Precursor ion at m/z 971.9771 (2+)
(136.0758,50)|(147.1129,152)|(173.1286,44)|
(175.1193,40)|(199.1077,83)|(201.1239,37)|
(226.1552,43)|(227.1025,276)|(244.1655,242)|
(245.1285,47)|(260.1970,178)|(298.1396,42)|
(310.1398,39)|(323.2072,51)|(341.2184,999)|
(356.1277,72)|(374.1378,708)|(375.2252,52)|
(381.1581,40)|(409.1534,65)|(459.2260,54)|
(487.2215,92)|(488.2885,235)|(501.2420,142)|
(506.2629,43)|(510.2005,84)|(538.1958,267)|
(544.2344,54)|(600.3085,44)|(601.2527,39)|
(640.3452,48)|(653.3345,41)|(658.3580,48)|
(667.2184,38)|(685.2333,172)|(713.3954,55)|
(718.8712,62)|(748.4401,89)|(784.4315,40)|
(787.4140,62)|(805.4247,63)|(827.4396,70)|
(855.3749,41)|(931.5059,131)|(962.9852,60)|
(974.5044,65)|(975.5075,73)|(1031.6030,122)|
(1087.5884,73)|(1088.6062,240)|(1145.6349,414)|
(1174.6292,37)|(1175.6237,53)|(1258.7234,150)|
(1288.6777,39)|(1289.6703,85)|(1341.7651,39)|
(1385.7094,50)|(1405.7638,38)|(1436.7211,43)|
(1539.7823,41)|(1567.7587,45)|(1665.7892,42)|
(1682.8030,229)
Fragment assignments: 147.1129 = y_1 | 244.1655 = y_2 | 341.2184 = y_3 | 488.2885 = y_4 | 748.4401 = y_6 | 1031.6030 = y_9 | 1088.6062 = y_10 | 1145.6349 = y_11 | 1258.7234 = y_12 | 1405.7638 = y_13 | 409.1534 = b_4 | 538.1958 = b_5 | 685.2333 = b_6 | 226.1552 = y_2-H2O | 323.2072 = y_3-H2O | 1341.7651 = y_13-CH4SO | 667.2184 = b_6-H2O | 381.1581 = a_4 | 510.2005 = a_5 | 199.1077 = internal PE-CO | 227.1025 = internal PE | 245.1285 = internal FP | 298.1396 = internal APE | 356.1277 = internal PEM(+15.99)-H2O | 374.1378 = internal PEM(+15.99) | 487.2215 = internal PEM(+15.99)L
Potential peptides: {"C(+39.99)PAPEM(+15.99)LGGPSVFIFPPK": "fair, 70%"}
Observed mass: 1941.940 Da

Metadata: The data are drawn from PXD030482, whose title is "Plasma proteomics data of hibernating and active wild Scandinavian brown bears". Source organism: Ursus arctos arctos. Sample conditions: material: blood plasma (EDTA); extract: 50K MWCO filter permeate. Enzyme: trypsin. Setup: Q Exactive HF, HCD.